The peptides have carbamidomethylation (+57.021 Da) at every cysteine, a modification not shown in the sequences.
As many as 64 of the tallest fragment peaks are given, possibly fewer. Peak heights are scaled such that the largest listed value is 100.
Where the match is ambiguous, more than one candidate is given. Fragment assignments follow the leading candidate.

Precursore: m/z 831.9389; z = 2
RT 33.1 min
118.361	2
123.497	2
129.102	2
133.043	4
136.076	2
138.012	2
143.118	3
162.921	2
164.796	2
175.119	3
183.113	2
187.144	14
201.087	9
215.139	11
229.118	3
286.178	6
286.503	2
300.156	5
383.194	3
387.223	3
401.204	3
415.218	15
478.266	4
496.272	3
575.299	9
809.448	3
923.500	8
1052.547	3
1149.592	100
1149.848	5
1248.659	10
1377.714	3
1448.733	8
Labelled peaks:
| m/z | ion |
|---|---|
| 175.119 | y1 +R |
| 809.448 | y7 |
| 923.500 | y8 +N |
| 1052.547 | y9 +E |
| 1149.592 | y10 +P |
| 575.299 | y10^2+ |
| 1248.659 | y11 +V |
| 1377.714 | y12 +E |
| 1448.733 | y13 +A |
| 215.139 | b2 +TI |
| 286.178 | b3 +A |
| 415.218 | b4 +E |
| 496.272 | b5-H2O |
| 187.144 | a2 |
| 387.223 | a4 |
| 201.087 | internal-AE |
| 229.118 | internal-EV |
| 300.156 | internal-AEV |
| 136.076 | Imm-Y |
Suggested sequence: TIAEVPENTSYVIAR [0.99]
Modifications: none
Calculated mass: 1661.8625 Da
Explained intensity: 85%
Backbone bonds with an ion: 8 of 14
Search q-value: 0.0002
Neutral mass: 1661.863 Da
Order taken from the database: T1-I2, T9-A14

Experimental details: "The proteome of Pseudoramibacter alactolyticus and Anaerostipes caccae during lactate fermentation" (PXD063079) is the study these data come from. The study covers Anaerostipes caccae and Pseudoramibacter alactolyticus. Sample details: material: cells; time: mid-exponential phase. The enzyme used for digestion was trypsin. The measurements used Q Exactive as the mass spectrometer and HCD for fragmentation.